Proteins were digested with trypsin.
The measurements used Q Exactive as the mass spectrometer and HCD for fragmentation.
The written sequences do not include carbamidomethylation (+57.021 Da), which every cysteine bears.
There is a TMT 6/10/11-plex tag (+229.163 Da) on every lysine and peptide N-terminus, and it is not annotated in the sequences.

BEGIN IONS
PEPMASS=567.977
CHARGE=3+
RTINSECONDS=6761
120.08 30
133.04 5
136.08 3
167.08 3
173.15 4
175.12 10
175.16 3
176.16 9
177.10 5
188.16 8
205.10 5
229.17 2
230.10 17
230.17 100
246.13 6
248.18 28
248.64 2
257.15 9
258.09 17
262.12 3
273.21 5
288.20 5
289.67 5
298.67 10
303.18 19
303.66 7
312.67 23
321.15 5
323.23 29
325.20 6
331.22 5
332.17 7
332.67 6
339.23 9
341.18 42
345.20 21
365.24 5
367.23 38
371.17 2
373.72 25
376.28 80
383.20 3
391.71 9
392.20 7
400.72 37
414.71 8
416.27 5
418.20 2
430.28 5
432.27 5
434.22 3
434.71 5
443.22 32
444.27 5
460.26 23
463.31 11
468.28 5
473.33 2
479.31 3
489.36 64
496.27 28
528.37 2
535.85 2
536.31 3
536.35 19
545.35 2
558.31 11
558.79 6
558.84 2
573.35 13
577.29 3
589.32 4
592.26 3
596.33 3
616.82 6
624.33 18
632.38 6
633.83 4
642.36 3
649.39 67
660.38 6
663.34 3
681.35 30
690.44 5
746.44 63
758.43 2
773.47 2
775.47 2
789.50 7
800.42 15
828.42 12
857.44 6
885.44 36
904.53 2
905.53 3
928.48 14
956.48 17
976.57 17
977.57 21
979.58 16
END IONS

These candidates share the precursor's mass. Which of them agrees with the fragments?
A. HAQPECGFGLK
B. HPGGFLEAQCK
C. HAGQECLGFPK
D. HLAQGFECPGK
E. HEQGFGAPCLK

E, HEQGFGAPCLK. Count the b and y ions that match: 3 for A, 4 for B, 3 for C, 2 for D and 18 for E.

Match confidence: firm, 99%
Interpreted peaks:
230.17: cleaved tag
376.28: y1
649.39: y3
489.36: y2
746.44: y4
341.18: b4(2+)
367.23: b1
885.44: b6
443.22: b6(2+)
120.08: immonium F
681.35: b4
496.27: b2
373.72: y4(2+)
312.67: b3(2+)
624.33: b3
230.10: internal PC-CO
956.48: b7
258.09: internal PC
800.42: a5
928.48: a7
828.42: b5
339.23: a1
414.71: b5(2+)
303.66: b3-H2O(2+)
332.17: b4-H2O(2+)
332.67: b4-NH3(2+)
857.44: a6
325.20: y3(2+)
434.71: b6-NH3(2+)
133.04: immonium C(cam)
205.10: internal GF
177.10: internal GF-CO
468.28: a2
262.12: internal GFG
663.34: b4-H2O
434.22: b6-H2O(2+)
596.33: a3
248.64: b2(2+)
371.17: internal PCL